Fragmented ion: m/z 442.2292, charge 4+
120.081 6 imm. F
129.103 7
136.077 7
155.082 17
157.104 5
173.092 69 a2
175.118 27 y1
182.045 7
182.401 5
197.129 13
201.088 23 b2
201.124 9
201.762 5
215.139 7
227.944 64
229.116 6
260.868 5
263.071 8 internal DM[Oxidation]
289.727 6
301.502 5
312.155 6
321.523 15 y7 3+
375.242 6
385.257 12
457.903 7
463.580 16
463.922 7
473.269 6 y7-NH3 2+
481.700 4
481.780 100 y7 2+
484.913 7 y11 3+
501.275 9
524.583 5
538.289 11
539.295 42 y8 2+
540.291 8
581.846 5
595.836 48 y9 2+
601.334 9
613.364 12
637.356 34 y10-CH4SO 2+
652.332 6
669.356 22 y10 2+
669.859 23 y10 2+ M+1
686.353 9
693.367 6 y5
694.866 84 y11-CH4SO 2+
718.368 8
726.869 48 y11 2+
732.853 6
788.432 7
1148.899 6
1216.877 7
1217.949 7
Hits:
  AEIDM[Oxidation]LDIRENFKR	0.99
Mods: oxidation on M5
Calculated mass: 1764.8829 Da
Mass error: +2.7 ppm
Backbone bonds with an ion: 8 of 13
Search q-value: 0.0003
Observed mass: 1764.888 Da
Stretches of unproven order: A1-E2, I8-R9, E10-K13

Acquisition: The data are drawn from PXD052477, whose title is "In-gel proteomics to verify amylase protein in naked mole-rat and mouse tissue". The study covers Mus musculus and Heterocephalus glaber. Sample conditions: extract: in-gel tryptic digest. For digestion, trypsin was used. Note that the data were acquired on Orbitrap Exploris 480 with HCD fragmentation.